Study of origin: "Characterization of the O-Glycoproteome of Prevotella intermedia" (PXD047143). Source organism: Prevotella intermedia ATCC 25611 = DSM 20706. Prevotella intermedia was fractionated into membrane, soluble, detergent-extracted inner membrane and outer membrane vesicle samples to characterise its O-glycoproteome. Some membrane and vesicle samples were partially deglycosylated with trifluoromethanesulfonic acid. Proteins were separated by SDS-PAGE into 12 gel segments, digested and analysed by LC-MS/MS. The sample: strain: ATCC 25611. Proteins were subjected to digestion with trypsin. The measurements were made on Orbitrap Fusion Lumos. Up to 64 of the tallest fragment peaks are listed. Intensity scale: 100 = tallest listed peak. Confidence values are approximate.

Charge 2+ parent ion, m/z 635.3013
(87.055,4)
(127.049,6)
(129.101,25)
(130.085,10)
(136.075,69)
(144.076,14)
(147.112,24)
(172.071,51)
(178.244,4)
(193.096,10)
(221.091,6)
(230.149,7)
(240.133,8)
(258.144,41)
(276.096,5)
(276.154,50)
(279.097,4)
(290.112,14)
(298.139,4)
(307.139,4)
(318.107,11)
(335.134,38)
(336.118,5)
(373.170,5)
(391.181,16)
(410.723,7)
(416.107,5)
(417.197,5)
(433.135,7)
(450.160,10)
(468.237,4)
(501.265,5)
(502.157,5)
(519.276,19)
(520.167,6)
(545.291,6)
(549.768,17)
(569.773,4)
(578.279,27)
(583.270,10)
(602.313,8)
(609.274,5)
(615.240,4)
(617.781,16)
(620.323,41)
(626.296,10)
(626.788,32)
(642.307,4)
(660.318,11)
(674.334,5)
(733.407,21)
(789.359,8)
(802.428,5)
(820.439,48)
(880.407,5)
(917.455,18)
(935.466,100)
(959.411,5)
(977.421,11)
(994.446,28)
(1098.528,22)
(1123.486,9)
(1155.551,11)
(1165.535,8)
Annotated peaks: [(147.112, "y1"), (276.154, "y2"), (391.181, "y3"), (519.276, "y4"), (620.323, "y5"), (733.407, "y6"), (820.439, "y7"), (410.723, "y7++"), (935.466, "y8"), (468.237, "y8++"), (1098.528, "y9"), (549.768, "y9++"), (1155.551, "y10"), (578.279, "y10++"), (172.071, "b2"), (335.134, "b3"), (450.160, "b4"), (994.446, "b9"), (1123.486, "b10"), (129.101, "y1-H2O"), (130.085, "y1-NH3"), (258.144, "y2-H2O"), (373.170, "y3-H2O"), (501.265, "y4-H2O"), (602.313, "y5-H2O"), (802.428, "y7-H2O"), (917.455, "y8-H2O"), (318.107, "b3-NH3"), (433.135, "b4-NH3"), (520.167, "b5-NH3"), (977.421, "b9-NH3"), (87.055, "a1"), (144.076, "a2"), (307.139, "a3"), (626.296, "prec-H2O++"), (626.788, "prec-NH3++"), (193.096, "int. GY-CO"), (221.091, "int. GY"), (230.149, "int. TK"), (279.097, "int. YD"), (336.118, "int. GYD"), (417.197, "int. DSLT"), (136.075, "Y immonium")]
Sequence: NGYDSLTKDEK
Match probability: 0.99
Other possibilities: nothing close
Modifications: none
Elemental formula: C53H84N14O22
Monoisotopic mass: 1268.5885 Da
Mass error: -0.3 ppm
Matched intensity: 86%
Order taken from the database: none